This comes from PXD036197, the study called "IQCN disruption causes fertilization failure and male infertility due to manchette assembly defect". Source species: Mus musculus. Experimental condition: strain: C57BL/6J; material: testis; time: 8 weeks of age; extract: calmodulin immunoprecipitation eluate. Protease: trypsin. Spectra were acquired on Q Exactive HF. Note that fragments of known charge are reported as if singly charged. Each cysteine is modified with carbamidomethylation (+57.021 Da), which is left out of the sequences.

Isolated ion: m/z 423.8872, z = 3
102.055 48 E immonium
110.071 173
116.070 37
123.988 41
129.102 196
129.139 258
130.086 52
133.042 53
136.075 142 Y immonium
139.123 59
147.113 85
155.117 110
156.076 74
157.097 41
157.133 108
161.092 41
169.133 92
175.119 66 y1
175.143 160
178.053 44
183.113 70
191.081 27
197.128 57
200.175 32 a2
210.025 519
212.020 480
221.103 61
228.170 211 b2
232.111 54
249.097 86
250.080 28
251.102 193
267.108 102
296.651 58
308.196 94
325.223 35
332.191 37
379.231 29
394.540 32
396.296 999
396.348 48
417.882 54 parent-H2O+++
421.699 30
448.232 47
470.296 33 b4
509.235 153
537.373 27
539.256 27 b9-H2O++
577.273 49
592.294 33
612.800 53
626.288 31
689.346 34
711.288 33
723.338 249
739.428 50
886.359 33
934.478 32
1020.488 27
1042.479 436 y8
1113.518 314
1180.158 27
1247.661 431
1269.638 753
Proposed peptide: KVLEDYEAFR - 80%
Observed mass: 1268.640 Da